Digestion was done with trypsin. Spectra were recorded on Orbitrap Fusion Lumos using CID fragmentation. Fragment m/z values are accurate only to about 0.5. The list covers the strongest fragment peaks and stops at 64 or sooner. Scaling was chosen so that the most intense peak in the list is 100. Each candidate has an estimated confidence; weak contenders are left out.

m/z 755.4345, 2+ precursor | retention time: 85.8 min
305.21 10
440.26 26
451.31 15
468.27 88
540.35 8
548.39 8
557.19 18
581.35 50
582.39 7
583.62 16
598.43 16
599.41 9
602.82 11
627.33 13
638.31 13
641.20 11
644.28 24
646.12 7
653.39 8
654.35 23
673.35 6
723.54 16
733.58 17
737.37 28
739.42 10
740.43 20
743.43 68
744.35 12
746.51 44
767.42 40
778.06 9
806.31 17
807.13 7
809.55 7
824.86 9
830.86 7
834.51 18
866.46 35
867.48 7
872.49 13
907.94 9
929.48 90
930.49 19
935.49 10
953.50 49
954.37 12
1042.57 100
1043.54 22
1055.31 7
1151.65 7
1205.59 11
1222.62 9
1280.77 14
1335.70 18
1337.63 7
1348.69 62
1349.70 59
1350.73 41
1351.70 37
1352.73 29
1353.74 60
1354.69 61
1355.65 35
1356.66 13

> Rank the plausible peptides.
1) [TMTpro]-YIGEVSPTALR: 0.99

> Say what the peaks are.
1042.57 (y10) | 929.48 (y9) | 468.27 (b1) | 743.43 (y7) | 581.35 (b2) | 953.50 (b6) | 746.51 (precursor-H2O^2) | 767.42 (b4) | 866.46 (b5) | 440.26 (a1) | 644.28 (y6) | 1043.54 (y10 M+1) | 930.49 (y9 M+1) | 1335.70 (b10) | 557.19 (y5) | 872.49 (y8) | 627.33 (y6-NH3) | 638.31 (b3) | 744.35 (y7 M+1) | 954.37 (b6 M+1) | 739.42 (a4) | 935.49 (b6-H2O) | 1222.62 (b9) | 582.39 (b2 M+1) | 867.48 (b5 M+1) | 1151.65 (b8)

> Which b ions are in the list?
b1, b2, b3, b4, b5, b6, b8, b9 and b10.

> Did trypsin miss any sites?
No missed sites.

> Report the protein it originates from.
Solute carrier family 2, facilitated glucose transporter member 3 (Slc2a3, Q07647), residues 141 to 151.

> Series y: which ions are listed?
y5, y6, y7, y8, y9 and y10.